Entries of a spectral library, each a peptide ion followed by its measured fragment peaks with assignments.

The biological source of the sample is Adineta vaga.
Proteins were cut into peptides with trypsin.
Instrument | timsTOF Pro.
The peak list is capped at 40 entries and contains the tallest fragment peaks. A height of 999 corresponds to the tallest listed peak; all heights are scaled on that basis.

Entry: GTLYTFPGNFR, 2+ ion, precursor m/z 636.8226
249.16  28
251.12  35
254.15  103 "b3-18"
272.16  38 "b3"
279.12  36
360.19  33
369.19  31 "y6(2+)"
389.18  30
484.26  44
492.24  60 "y8-18(2+)"
493.25  67 "y4"
502.27  32
518.26  37 "b5-18"
536.27  34 "b5"
545.31  28
548.78  41 "y9-18(2+)"
573.28  104 "y5-17"
590.28  36
590.31  999 "y5"
601.86  39
628.32  31
647.32  37
665.33  48 "b6-18"
720.35  27 "y6-17"
723.40  38
737.37  520 "y6"
766.91  105
794.39  34
816.45  101
820.41  41 "y7-18"
821.40  33 "y7-17"
838.42  709 "y7"
848.40  32
865.53  29
889.98  41
952.56  29
953.56  38
983.47  58 "y8-18"
1001.48  311 "y8"
1114.57  46 "y9"
Match confidence: confident, 99%

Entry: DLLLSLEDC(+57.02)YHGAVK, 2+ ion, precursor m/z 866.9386
229.12  242 "b2"
297.18  72
342.20  999 "b3"
374.24  412 "y4"
411.22  98
429.24  111
455.29  324 "b4"
511.30  184 "y5"
514.32  68 "a5"
524.31  245 "b5-18"
540.27  83
542.32  234 "b5"
596.28  67 "y10(2+)"
609.40  67
630.79  71 "y11-18(2+)"
637.40  98 "b6-18"
638.39  89
639.80  262 "y11(2+)"
674.36  135 "y6"
696.34  426 "y12(2+)"
752.88  439 "y13(2+)"
784.44  133 "b7"
794.45  56
809.92  98
834.39  219 "y7"
836.39  113
857.93  231 "parent-18(2+)"
858.41  110 "parent-17(2+)"
860.42  88
869.42  603
905.52  86
949.43  478 "y8"
1078.46  593 "y9"
1132.49  120
1191.55  230 "y10"
1220.65  84
1278.58  617 "y11"
1307.65  61
1391.67  76 "y12"
1392.67  91 "y12 M+1"
Match confidence: confident, 99%

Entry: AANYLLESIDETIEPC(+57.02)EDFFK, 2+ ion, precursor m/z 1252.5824
257.12  74 "b3"
330.15  60
391.20  55 "int NYL"
392.20  65 "a4"
420.19  187 "b4"
462.24  58 "int ANYL"
488.25  59
505.28  104 "a5"
516.24  82 "b5-17"
533.27  219 "b5"
556.28  156 "y4"
575.32  135
602.29  65
619.36  82
629.33  215 "b6-17"
646.36  227 "b6"
715.38  64
730.38  58
758.37  247 "b7-17"
775.40  232 "b7"
775.43  65
817.43  56
844.42  149 "b8-18"
862.43  123 "b8"
863.44  70
941.49  116
942.37  73
942.40  999 "y7"
957.51  337 "b9-18"
975.51  61 "b9"
1071.45  621 "y8"
1072.44  187
1184.53  78 "y9"
1220.58  63
1244.08  71 "parent-17(2+)"
1255.10  74
1285.58  64 "y10"
1417.70  64
1530.65  94
1562.78  61 "b14"
Match confidence: confident, 99%